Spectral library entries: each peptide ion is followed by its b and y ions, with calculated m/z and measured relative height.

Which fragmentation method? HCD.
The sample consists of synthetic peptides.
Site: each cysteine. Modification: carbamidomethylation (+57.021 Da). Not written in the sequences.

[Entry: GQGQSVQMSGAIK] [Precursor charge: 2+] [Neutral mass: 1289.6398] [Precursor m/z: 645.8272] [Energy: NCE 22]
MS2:
147.113 Th, 22 <y1>
186.087 Th, 78 <b2>
243.109 Th, 13 <b3>
260.197 Th, 9 <y2>
331.234 Th, 4 <y3>
371.167 Th, 27 <b4>
388.255 Th, 16 <y4>
458.199 Th, 9 <b5>
475.287 Th, 27 <y5>
524.776 Th, 11 <y10++>
553.287 Th, 44 <y11++>
557.268 Th, 18 <b6>
606.328 Th, 33 <y6>
617.316 Th, 9 <y12++>
685.326 Th, 7 <b7>
734.387 Th, 82 <y7>
816.367 Th, 7 <b8>
833.455 Th, 36 <y8>
903.399 Th, 4 <b9>
920.487 Th, 93 <y9>
1031.458 Th, 9 <b11>
1048.546 Th, 13 <y10>
1105.567 Th, 100 <y11>
1144.542 Th, 13 <b12>
//

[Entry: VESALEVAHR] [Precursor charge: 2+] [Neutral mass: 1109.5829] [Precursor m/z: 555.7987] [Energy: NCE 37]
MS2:
175.119 Th, 36 <y1>
229.118 Th, 60 <b2>
306.167 Th, 2 <y5++>
312.178 Th, 15 <y2>
316.150 Th, 16 <b3>
362.709 Th, 8 <y6++>
383.215 Th, 31 <y3>
387.187 Th, 4 <b4>
398.227 Th, 3 <y7++>
441.743 Th, 5 <y8++>
482.283 Th, 57 <y4>
500.271 Th, 3 <b5>
506.265 Th, 2 <y9++>
611.326 Th, 70 <y5>
629.314 Th, 1 <b6>
724.410 Th, 49 <y6>
795.447 Th, 26 <y7>
882.479 Th, 100 <y8>
1011.522 Th, 18 <y9>
//

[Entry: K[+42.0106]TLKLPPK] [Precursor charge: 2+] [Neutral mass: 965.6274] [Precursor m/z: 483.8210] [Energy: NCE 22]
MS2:
147.113 Th, 24 <y1>
244.166 Th, 53 <y2>
272.160 Th, 25 <b2>
341.218 Th, 100 <y3>
348.244 Th, 7 <y6++>
362.242 Th, 42 <b6++>
385.245 Th, 19 <b3>
410.768 Th, 26 <b7++>
454.302 Th, 17 <y4>
513.340 Th, 16 <b4>
582.397 Th, 11 <y5>
626.424 Th, 77 <b5>
695.481 Th, 33 <y6>
723.476 Th, 55 <b6>
796.529 Th, 6 <y7>
//

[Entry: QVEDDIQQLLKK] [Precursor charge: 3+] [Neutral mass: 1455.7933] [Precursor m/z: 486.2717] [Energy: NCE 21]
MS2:
147.113 Th, 3 <y1>
228.134 Th, 3 <b2>
275.208 Th, 2 <y2>
315.221 Th, 2 <y5++>
379.250 Th, 6 <y6++>
388.292 Th, 2 <y3>
435.792 Th, 13 <y7++>
493.306 Th, 14 <y8++>
501.376 Th, 3 <y4>
550.819 Th, 52 <y9++>
587.231 Th, 3 <b5>
615.340 Th, 100 <y10++>
629.434 Th, 5 <y5>
655.851 Th, 1 <b11++>
664.875 Th, 7 <y11++>
757.493 Th, 3 <y6>
//

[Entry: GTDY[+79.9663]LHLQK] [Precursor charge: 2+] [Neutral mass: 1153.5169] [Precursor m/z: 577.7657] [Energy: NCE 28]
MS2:
147.113 Th, 50 <y1>
159.076 Th, 29 <b2>
274.103 Th, 8 <b3>
275.171 Th, 29 <y2>
388.255 Th, 41 <y3>
441.218 Th, 23 <y6++>
498.731 Th, 62 <y7++>
504.713 Th, 3 <b8++>
517.133 Th, 24 <b4>
525.314 Th, 58 <y4>
630.217 Th, 4 <b5>
638.398 Th, 48 <y5>
767.276 Th, 16 <b6>
880.360 Th, 24 <b7>
881.428 Th, 39 <y6>
996.455 Th, 100 <y7>
1008.419 Th, 22 <b8>
//